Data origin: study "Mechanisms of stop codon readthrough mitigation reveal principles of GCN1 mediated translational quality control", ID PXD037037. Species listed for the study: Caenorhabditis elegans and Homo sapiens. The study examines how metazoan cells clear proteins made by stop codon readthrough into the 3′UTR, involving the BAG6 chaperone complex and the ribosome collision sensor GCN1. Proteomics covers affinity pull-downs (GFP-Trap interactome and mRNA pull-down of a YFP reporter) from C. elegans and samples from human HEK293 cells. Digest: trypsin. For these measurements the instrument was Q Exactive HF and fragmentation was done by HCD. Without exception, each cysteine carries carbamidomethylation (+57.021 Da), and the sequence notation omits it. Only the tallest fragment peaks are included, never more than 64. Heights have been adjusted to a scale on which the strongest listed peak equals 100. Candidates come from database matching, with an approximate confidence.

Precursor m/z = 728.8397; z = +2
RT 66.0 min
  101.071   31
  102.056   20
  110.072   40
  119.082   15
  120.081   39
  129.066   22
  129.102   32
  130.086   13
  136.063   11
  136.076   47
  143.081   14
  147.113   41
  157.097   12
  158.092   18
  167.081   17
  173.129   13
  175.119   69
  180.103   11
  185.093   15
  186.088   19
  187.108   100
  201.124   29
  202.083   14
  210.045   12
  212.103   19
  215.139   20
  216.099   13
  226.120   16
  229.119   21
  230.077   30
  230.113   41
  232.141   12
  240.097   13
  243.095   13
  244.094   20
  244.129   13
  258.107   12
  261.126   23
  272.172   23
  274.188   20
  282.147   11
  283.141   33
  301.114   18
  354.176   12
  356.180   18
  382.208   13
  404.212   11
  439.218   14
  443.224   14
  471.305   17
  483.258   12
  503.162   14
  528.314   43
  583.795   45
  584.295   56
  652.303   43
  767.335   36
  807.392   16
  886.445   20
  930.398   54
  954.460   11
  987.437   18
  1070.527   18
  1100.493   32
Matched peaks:
m/z 175.119: y1 +R
m/z 652.303: y5
m/z 767.335: y6 +N[Deamidated]
m/z 930.398: y7 +Y
m/z 229.119: b2 +ID
m/z 158.092: y1-17
m/z 201.124: a2
m/z 301.114: int. DQG
m/z 101.071: Q immonium
m/z 102.056: E immonium
m/z 136.076: Y immonium
Ranked matches:
* IDQGLYN[Deamidated]GYQER: 99%
Chemical formula: C63H93N17O23 | Share of listed intensity explained: 25% | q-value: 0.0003 | Species: Caenorhabditis elegans | Neutral mass: 1455.665 Da | Order not fixed by the main ion series: I1-D2, Q3-L5, G8-E11